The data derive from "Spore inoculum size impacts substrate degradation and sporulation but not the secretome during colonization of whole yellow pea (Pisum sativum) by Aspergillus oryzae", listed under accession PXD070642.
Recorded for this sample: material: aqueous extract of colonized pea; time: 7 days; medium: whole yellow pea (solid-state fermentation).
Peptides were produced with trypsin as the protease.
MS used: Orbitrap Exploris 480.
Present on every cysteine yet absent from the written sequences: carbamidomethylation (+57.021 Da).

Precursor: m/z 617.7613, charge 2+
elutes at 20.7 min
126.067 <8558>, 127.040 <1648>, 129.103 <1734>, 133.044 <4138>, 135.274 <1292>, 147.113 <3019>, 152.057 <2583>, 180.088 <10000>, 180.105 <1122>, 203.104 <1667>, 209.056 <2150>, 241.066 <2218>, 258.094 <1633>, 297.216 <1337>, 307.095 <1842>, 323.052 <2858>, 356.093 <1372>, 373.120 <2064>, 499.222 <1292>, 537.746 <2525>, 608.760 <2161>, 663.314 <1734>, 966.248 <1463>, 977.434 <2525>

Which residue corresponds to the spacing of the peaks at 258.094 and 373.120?
Here the gap is 115.026, a match for aspartate (D) with its residue mass of 115.027.

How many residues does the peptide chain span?
The peptide is 10 residues long.

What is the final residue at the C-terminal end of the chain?
Lysine, symbol K.

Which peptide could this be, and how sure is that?
CPDAQDCLQK
Confidence: 99%
Could also be: none found

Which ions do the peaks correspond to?
129.103 [y1-H2O] | 133.044 [a1] | 147.113 [y1] | 258.094 [b2] | 373.120 [b3] | 537.746 [y9^2+] | 608.760 [p-H2O^2+] | 663.314 [y5] | 977.434 [y8]